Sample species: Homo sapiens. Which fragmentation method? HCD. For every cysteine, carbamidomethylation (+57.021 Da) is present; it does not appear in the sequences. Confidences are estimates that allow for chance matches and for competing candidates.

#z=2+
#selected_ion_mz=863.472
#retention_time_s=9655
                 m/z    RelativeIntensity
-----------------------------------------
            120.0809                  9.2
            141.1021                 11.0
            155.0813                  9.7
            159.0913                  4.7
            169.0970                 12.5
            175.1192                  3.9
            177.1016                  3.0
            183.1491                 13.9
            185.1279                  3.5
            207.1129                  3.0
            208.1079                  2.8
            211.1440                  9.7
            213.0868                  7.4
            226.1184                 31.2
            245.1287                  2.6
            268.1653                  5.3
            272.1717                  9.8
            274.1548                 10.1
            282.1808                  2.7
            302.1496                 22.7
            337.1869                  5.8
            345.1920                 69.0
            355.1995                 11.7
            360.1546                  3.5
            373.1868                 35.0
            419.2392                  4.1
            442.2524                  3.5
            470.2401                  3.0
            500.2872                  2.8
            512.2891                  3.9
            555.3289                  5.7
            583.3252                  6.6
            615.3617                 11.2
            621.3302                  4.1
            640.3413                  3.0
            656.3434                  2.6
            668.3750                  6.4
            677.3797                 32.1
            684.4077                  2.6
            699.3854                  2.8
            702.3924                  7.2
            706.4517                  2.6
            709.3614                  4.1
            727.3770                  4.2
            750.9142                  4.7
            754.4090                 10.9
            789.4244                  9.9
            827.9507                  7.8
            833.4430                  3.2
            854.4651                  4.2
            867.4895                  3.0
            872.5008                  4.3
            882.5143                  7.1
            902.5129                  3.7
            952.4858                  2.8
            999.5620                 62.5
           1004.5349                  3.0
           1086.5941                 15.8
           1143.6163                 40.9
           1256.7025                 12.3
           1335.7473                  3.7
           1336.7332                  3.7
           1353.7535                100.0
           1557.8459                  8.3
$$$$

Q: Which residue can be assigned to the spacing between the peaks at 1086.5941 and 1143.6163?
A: Measured gap 57.0222 versus residue mass 57.0215: a match to glycine (G).

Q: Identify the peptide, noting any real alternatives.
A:
- APGFPLGSPLSSPVFPR 0.99

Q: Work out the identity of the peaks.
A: [(120.0809, "imm. F"), (141.1021, "a2"), (155.0813, "internal PG"), (169.0970, "b2"), (175.1192, "y1"), (183.1491, "internal PL-CO"), (208.1079, "b3-H2O"), (211.1440, "internal PL"), (226.1184, "b3"), (245.1287, "internal FP"), (268.1653, "internal PLG"), (272.1717, "y2"), (302.1496, "internal PGF"), (345.1920, "a4"), (355.1995, "internal PLGS"), (373.1868, "b4"), (419.2392, "y3"), (470.2401, "b5"), (500.2872, "y9++"), (512.2891, "internal PGFPL"), (555.3289, "a6"), (583.3252, "b6"), (615.3617, "y5"), (640.3413, "b7"), (668.3750, "y13-H2O++"), (677.3797, "y13++"), (699.3854, "a8"), (702.3924, "y6"), (709.3614, "b8-H2O"), (727.3770, "b8"), (750.9142, "y14++"), (789.4244, "y7"), (827.9507, "y16++"), (854.4651, "parent-H2O++"), (902.5129, "y8"), (999.5620, "y9"), (1086.5941, "y10"), (1143.6163, "y11"), (1256.7025, "y12"), (1335.7473, "y13-H2O"), (1336.7332, "y13-NH3"), (1353.7535, "y13"), (1557.8459, "y15")]

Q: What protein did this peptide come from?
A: Desmin (DES, P17661), residues 21 to 37.

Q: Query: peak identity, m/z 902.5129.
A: m/z 902.5129 is due to y8, that is, the last 8 residues (LSSPVFPR), charge 1+.